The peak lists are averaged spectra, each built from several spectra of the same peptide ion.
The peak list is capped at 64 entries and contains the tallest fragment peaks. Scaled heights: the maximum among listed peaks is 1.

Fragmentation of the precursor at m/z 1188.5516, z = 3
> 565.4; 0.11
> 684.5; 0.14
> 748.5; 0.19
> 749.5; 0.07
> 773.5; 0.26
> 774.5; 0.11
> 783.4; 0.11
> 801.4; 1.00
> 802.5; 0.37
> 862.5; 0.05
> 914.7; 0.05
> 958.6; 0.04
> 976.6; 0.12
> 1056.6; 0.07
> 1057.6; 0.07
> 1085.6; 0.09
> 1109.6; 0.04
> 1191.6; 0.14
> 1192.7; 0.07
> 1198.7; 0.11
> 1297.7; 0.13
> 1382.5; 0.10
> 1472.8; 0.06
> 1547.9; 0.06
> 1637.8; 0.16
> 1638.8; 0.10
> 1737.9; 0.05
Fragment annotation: 748.5 (y7), 976.6 (y9), 1191.6 (y11), 1637.8 (y15), 1382.5 (y26++), 801.4 (b7), 1198.7 (b11), 1297.7 (b12), 914.7 (b17++), 958.6 (y9-H2O), 684.5 (b6-H2O), 783.4 (b7-H2O), 773.5 (a7), 1056.6 (a10), 749.5 (y7 iso1), 802.5 (b7 iso1), 1192.7 (y11 iso1), 1638.8 (y15 iso1)
Match: ERTDEAVPSVNVGESEQVTEDTSQDIM(ox)QGGLAR
Estimated probability: 90%
Next best: none
Modifications: oxidation on M27
Chemical formula: C143H235N43O61S
Explained intensity: 83%
Bond coverage: 8 of 32
Order not shown by the fragments: E1-V7, P8-N11, G13-Q17, T19-T22, S23-Q24, D25-I26, M27-R33

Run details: Sample origin: Zea mays. Fragmentation was done with HCD. The fragment scans are low resolution (about ±0.5 m/z).